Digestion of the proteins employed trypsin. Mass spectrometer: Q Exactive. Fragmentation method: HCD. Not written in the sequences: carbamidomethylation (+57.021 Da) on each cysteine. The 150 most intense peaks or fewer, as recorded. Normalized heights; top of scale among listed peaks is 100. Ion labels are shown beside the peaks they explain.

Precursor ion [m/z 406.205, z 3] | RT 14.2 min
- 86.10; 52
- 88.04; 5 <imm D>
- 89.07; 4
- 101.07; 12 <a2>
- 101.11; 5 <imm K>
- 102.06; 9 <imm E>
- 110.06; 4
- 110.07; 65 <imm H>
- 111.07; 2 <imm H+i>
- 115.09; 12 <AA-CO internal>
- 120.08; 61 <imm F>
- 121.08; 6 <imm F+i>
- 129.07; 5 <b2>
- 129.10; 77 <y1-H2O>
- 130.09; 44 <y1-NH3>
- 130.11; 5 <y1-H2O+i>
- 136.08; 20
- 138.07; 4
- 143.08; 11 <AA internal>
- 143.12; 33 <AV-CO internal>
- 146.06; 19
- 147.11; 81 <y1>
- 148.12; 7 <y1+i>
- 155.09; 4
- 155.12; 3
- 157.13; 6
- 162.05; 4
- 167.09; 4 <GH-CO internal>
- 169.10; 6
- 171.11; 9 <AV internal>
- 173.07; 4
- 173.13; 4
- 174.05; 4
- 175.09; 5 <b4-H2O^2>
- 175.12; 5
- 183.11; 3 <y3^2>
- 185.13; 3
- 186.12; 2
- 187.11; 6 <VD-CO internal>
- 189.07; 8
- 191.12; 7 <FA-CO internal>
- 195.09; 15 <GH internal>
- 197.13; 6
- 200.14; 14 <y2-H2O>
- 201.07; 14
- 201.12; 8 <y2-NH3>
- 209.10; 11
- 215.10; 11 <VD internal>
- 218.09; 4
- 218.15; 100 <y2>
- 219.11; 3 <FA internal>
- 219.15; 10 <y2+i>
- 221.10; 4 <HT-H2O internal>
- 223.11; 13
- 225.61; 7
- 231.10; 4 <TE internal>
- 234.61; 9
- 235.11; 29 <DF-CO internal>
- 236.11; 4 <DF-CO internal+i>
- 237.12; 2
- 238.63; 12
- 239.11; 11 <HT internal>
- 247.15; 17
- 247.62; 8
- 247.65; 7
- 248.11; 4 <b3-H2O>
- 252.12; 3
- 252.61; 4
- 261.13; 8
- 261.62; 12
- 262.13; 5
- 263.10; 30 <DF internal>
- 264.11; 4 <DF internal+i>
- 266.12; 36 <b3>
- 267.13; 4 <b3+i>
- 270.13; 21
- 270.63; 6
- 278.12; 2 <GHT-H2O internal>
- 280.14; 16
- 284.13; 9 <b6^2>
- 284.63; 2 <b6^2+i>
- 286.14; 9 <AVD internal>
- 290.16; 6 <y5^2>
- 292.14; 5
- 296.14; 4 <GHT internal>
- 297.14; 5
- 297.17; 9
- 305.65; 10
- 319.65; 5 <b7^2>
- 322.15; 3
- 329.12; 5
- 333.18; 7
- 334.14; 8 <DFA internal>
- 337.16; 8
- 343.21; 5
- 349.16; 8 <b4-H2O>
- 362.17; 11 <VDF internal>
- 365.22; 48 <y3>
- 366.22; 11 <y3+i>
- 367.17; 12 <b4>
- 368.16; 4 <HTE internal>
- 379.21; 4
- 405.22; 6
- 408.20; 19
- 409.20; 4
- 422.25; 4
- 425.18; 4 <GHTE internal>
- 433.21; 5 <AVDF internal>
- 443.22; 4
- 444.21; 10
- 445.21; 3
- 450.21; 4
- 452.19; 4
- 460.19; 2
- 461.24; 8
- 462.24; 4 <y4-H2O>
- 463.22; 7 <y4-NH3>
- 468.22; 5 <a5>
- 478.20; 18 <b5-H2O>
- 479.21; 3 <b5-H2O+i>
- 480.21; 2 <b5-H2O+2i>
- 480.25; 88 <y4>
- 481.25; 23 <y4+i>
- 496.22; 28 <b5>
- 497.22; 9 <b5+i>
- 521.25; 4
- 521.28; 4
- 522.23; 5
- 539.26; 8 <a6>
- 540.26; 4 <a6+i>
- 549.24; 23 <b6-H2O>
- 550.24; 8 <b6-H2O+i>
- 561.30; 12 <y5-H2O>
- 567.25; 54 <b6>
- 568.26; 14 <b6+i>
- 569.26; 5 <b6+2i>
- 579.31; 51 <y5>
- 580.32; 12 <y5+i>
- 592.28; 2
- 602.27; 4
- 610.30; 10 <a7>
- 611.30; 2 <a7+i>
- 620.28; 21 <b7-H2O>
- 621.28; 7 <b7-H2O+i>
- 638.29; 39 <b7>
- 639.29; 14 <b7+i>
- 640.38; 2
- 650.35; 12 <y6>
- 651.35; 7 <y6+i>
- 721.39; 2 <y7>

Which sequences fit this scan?
AGHTEAAVDFAK, confident, 99%

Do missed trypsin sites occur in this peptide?
None.

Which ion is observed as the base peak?
The peak at m/z 218.15 comes from y2, that is, the last 2 residues (AK), charge 1+.